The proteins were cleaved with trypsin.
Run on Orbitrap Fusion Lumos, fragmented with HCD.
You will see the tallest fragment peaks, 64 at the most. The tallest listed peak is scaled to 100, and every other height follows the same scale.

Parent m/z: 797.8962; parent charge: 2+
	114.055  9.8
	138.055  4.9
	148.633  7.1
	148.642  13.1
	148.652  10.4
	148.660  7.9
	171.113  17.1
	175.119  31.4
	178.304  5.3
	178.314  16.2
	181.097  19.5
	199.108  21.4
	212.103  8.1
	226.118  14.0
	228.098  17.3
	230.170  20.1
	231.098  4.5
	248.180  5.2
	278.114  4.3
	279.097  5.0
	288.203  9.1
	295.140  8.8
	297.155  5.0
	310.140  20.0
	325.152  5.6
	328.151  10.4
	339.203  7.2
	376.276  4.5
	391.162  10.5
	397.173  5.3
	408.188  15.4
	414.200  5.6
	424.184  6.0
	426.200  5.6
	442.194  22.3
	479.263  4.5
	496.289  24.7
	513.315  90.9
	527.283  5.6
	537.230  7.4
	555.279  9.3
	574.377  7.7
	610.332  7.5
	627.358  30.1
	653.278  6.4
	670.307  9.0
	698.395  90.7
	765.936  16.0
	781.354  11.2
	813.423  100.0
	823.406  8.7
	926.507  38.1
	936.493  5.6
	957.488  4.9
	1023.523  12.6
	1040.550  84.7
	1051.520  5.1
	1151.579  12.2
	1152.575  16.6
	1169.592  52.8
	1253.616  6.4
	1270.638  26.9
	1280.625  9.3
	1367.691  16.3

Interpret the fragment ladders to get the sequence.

The precursor ion at m/z 797.8962 carries charge 2+, so its neutral mass is 1593.778 Da.

y ladder, read from the C-terminal end, beginning with water plus a proton (19.018):
y1 175.119: +156.101 = R
y2 288.203: +113.084 = L/I
y4 513.315: +225.112 = a gap, perhaps P + Q
y5 627.358: +114.043 = N
y6 698.395: +71.037 = A
y7 813.423: +115.028 = D
y8 926.507: +113.084 = L/I
y9 1040.550: +114.043 = N
y10 1169.592: +129.042 = E
y11 1270.638: +101.046 = T
y12 1367.691: +97.053 = P
MH+ exceeds the last y ion by 227.09, corresponding to a gap of unknown composition

The b series goes from the N-terminus, and its starting value is a proton (1.007):
b1 114.055: +113.048 = A with the terminal +42.01
b2 228.098: +114.043 = N
b3 325.152: +97.054 = P
b4 426.200: +101.048 = T

Combined: (ac)-ANPTENLDAN[225.112 Da]LR. These steps give only the mass of each gap. L is written for L/I.

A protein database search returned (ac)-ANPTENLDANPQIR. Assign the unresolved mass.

- PQ: calculated 225.111, observed 225.112
Whole peptide: calculated 1593.775 Da, measured 1593.778.

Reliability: secure
Labelled peaks:
mz,ion
114.055,b1
171.113,internal PT-28
175.119,y1
181.097,internal PT-18
199.108,internal PT
212.103,internal NP
226.118,internal PQ
228.098,b2
231.098,internal TE
288.203,y2
297.155,a3
310.140,internal PTE-18
325.152,b3
328.151,internal PTE
339.203,internal PQI
408.188,b4-18
414.200,internal NLDA
426.200,b4
442.194,internal NPTE
496.289,y4-17
513.315,y4
537.230,b5-18
555.279,internal PTENL
610.332,y5-17
627.358,y5
670.307,internal PTENLD
698.395,y6
813.423,y7
926.507,y8
1023.523,y9-17
1040.550,y9
1151.579,y10-18
1152.575,y10-17
1169.592,y10
1253.616,y11-17
1270.638,y11
1367.691,y12